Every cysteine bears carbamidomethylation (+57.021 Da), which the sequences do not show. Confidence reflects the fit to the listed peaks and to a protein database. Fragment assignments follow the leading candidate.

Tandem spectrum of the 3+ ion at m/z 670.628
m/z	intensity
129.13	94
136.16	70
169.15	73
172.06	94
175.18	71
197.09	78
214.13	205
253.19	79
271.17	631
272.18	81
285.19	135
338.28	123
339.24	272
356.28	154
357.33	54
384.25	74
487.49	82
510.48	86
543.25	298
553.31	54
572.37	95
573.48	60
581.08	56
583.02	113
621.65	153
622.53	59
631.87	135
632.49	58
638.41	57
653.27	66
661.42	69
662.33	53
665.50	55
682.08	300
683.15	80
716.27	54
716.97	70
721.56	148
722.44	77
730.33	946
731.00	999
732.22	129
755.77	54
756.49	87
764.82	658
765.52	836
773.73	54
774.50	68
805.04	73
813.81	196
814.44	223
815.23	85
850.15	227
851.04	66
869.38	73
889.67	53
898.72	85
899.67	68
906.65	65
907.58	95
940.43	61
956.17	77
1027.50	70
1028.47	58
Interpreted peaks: y1 = 175.18, y2 = 338.28, y4 = 572.37, y7 = 940.43, y8 = 1027.50, y9 2+ = 583.02, y11 2+ = 682.08, y12 2+ = 765.52, y13 2+ = 813.81, y13 3+ = 543.25, y15 2+ = 898.72, y16 2+ = 956.17, b2 = 214.13, b3 = 271.17, b4 = 384.25, y12-H3PO4 2+ = 716.27, y12-H2O 2+ = 756.49, y15-H3PO4 2+ = 850.15, b2-NH3 = 197.09, b3-H2O = 253.19, a4 = 356.28, imm(Y) = 136.16
Rank 1: VNGLPS[Phospho]PTHSAHCSFYR (possible) / VNGLPSPT[Phospho]HSAHCSFYR (unlikely) / VNGLPSPTHS[Phospho]AHCSFYR (unlikely)
Measured neutral mass: 2008.862 Da

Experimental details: Sample species: Homo sapiens. Sample details: material: fresh frozen brain tissue; clinical group: normal brain. Instrument | Orbitrap Fusion Lumos. Low-resolution MS/MS; allow 0.5 m/z on fragment masses.